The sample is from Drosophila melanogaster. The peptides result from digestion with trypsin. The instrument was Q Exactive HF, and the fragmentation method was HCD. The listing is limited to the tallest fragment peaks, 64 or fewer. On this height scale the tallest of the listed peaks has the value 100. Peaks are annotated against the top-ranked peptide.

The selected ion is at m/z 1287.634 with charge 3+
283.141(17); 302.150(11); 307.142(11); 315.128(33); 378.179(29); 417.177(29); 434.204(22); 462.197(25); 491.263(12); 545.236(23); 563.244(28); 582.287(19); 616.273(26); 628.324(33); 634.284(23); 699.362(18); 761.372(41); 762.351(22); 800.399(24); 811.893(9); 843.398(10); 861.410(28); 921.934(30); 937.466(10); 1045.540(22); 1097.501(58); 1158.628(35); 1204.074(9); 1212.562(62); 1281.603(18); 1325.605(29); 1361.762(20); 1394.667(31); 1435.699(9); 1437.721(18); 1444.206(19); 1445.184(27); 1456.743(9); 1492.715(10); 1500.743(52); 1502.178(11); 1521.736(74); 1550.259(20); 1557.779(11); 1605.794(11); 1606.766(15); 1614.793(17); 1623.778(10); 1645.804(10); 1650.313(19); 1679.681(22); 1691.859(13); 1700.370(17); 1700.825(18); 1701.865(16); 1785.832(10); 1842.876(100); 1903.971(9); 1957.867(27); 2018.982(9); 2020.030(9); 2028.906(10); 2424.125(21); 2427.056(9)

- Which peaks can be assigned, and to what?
  1842.876 is y16, 1521.736 is y13, 1212.562 is y22++, 1097.501 is y9, 1500.743 is y27++, 761.372 is y13++, 628.324 is y5, 315.128 is b4, 1394.667 is y25++, 921.934 is y16++, 378.179 is y3, 1325.605 is y11, 563.244 is b6, 861.410 is b9, 1957.867 is y17, 616.273 is b7-H2O, 462.197 is b5, 800.399 is y7, 634.284 is b7, 545.236 is b6-H2O, 762.351 is b8, 434.204 is a5, 2424.125 is y22, 1550.259 is y28++, 1444.206 is y26++, 582.287 is int PGQIAN(deam), 1437.721 is b14, 699.362 is y6, 283.141 is int PGQ, 1700.370 is y31++, 1701.865 is b17-H2O, 1691.859 is y31-NH3++, 491.263 is y4, 1605.794 is y29-NH3++, 307.142 is y2, 937.466 is y8, 1785.832 is y15, 843.398 is b9-H2O, 2028.906 is y18, 1435.699 is y26-NH3++, 811.893 is y14++, 1903.971 is b19, 1204.074 is y22-NH3++

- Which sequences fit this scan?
  GAADFTAQVIVLNHPGQIAN(deam)GYTPVLDC(cam)HTAHIAC(cam)K
Probability correct: 0.98